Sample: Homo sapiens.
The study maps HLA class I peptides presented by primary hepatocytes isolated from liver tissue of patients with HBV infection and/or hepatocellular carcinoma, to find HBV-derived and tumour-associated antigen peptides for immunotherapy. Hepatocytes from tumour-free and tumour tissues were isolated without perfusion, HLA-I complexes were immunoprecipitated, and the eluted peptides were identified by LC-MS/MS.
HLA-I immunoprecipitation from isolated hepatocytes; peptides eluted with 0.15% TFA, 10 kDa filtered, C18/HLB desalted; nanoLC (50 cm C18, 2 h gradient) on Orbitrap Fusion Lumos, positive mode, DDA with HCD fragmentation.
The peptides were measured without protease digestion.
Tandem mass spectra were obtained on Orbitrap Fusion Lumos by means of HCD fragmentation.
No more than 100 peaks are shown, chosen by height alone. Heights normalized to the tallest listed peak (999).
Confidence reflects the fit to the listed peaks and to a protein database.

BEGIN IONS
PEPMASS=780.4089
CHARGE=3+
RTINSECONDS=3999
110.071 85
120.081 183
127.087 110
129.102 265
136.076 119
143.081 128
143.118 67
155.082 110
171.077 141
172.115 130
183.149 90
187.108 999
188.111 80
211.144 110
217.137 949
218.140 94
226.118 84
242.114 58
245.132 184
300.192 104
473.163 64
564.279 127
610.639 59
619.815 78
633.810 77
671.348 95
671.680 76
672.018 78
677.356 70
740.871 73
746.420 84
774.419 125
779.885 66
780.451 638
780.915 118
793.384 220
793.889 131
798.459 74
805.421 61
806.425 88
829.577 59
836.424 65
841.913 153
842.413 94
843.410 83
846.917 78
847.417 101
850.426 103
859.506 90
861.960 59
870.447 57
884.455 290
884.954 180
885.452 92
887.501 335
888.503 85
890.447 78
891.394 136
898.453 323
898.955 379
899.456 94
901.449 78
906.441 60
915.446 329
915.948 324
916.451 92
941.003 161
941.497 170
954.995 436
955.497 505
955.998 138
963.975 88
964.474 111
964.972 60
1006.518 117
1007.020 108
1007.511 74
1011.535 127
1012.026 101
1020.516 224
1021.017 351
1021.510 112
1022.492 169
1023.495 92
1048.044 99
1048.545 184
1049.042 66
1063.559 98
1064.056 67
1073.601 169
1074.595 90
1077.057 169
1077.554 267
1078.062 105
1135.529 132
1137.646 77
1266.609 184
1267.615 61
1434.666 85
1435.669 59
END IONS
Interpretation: MIGENVDEKHLPTLDHPIIPA - 99%
Mods: none; Molecular formula: C104H167N27O32S; Backbone bonds with an ion: 7 of 20; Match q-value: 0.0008; Source protein: Carbamoyl-phosphate synthase [ammonia], mitochondrial (CPS1, P31327); Species: Homo sapiens; Measured neutral mass: 2338.205 Da; Residues whose order the peaks leave open: M1-I2, G3-L11, P12-D15, P20-A21
Peaks accounted for:
mz,ion
110.071,imm. H
187.108,y2
188.111,y2 isotope
217.137,a2
218.140,a2 isotope
245.132,b2
300.192,y3
564.279,int(PTLDH)
633.810,b11++
846.917,b15++
847.417,b15++ isotope
906.441,b16-H2O++
915.446,b16++
915.948,b16++ isotope
916.451,b16++ 2nd isotope
963.975,b17++
964.474,b17++ isotope
964.972,b17++ 2nd isotope
1020.516,b18++
1021.017,b18++ isotope
1021.510,b18++ 2nd isotope
1048.044,y19++
1048.545,y19++ isotope
1049.042,y19++ 2nd isotope
1073.601,y10
1074.595,y10 isotope
1077.057,b19++
1077.554,b19++ isotope
1078.062,b19++ 2nd isotope
1135.529,b10-H2O
1266.609,b11
1267.615,b11 isotope